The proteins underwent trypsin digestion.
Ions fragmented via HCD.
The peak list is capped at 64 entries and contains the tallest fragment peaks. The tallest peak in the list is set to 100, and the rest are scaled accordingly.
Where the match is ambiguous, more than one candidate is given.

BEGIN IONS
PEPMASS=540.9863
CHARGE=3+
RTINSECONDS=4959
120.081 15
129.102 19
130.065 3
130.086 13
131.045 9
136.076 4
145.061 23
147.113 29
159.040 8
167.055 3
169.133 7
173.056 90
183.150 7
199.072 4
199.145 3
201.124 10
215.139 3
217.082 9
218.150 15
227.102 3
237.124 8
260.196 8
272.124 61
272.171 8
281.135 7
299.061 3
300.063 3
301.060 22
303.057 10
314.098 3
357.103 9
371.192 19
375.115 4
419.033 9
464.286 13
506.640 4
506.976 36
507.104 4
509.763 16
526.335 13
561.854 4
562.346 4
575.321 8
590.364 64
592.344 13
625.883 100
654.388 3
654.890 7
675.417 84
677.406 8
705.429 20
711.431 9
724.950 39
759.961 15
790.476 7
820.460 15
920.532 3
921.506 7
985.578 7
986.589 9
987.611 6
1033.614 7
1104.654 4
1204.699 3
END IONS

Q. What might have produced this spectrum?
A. (carb)-EVVAGAPRPGLLSLAK - 0.99

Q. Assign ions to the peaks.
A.
m/z 625.883: y13++
m/z 173.056: b1
m/z 675.417: y14++
m/z 590.364: y12++
m/z 272.124: b2
m/z 724.950: y15++
m/z 147.113: y1
m/z 145.061: a1
m/z 371.192: b3
m/z 129.102: y1-H2O
m/z 218.150: y2
m/z 130.086: y1-NH3
m/z 526.335: y10++
m/z 201.124: y2-NH3
m/z 561.854: y11++
m/z 199.145: internal-VV